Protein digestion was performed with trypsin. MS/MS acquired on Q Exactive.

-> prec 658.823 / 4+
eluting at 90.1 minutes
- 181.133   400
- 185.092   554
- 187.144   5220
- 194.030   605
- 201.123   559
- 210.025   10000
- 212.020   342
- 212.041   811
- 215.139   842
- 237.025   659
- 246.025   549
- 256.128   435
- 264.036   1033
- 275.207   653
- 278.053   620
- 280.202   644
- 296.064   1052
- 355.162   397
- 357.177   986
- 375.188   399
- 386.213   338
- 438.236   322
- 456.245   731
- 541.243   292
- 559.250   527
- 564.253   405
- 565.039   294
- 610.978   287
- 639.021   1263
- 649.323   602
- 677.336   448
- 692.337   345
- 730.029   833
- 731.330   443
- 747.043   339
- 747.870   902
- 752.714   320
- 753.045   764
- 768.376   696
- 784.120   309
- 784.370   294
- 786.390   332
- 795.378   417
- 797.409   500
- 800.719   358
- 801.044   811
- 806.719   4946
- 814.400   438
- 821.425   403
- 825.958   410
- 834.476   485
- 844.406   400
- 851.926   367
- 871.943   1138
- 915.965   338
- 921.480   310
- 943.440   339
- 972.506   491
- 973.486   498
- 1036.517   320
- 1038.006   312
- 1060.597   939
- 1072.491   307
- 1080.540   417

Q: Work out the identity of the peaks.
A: {"a2": 187.144, "b2": 215.139, "y3-H2O": 386.213, "y4": 564.253, "y14³⁺": 610.978, "y15³⁺": 649.323, "y5": 677.336, "y16³⁺": 692.337, "y17³⁺": 730.029, "y11²⁺": 731.330, "y18³⁺": 768.376, "y12²⁺": 795.378, "y19³⁺": 806.719, "y6": 814.400, "y20³⁺": 844.406, "y13²⁺": 851.926, "y14²⁺": 915.965, "y7": 943.440, "y15²⁺": 973.486, "y16²⁺": 1038.006, "y8": 1072.491}

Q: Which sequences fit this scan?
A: TIDDLEDKLKC(cam)TKEEHLC(cam)TQR (99%)

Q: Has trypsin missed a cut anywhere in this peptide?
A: The sequence shows 3: after K8, K10 and K13.

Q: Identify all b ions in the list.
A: b2.